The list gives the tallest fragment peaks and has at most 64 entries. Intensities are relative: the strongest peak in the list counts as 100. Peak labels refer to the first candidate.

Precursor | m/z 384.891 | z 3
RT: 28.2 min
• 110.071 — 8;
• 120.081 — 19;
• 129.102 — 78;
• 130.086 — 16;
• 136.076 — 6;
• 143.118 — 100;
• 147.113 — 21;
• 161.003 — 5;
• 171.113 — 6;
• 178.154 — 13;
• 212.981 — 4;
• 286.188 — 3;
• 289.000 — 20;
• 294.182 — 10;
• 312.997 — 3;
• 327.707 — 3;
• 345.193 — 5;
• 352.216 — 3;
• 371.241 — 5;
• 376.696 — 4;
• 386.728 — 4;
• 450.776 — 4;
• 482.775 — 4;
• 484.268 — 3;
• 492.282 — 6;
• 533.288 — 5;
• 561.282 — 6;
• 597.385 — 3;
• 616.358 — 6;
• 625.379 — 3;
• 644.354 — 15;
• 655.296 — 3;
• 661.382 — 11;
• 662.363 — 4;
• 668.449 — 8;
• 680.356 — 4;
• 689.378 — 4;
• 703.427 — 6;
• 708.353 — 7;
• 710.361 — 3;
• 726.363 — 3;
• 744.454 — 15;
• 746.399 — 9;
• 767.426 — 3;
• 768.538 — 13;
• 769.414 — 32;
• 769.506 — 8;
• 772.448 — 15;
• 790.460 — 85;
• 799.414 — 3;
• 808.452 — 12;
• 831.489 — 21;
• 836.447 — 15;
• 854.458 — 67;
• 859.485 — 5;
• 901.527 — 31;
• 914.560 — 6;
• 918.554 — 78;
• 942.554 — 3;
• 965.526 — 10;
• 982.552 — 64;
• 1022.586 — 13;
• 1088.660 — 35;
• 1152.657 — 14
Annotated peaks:
imm(F)	120.08
y1-H2O	129.10
y1-NH3	130.09
a2	143.12
y1	147.11
b2	171.11
y2	294.18
y8-H2O²⁺	482.78
y6-CH4SO	703.43
b7	746.40
y6	767.43
y7-CH4SO	790.46
a8	831.49
y7-H2O	836.45
y7	854.46
b8	859.49
y8-CH4SO	918.55
b9-CH4SO	942.55
y8-NH3	965.53
y8	982.55
precursor	1152.66
Sequence: GIKSGRM[Oxidation]IFK
ID confidence: 0.99
Modifications: oxidation on M7
Share of listed intensity explained: 63%
Bonds covered: 6 of 9
From protein: Cleavage stimulation factor subunit 3 (CSTF3, Q12996)
Protein positions: 390-399
Organism: Homo sapiens
Measured neutral mass: 1151.651 Da
Order not fixed by the main ion series: G1-I2, G5-M7

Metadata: Taxonomy: Homo sapiens. Immunopeptidomics of the human ECN90 beta-cell line, resting or exposed to interferon-alpha, to see how the cytokine changes the HLA class I peptide repertoire. Only interferon-alpha-treated runs are present in this subset, with biological replicates split into odd and even HPLC fractions. Experimental condition: strain: ECN90 beta-cell line; material: pancreatic beta cells; treatment: interferon-alpha; fraction: odd HPLC fractions pool. The peptides went into the measurement without being digested by a protease. Acquisition was done on Q Exactive HF.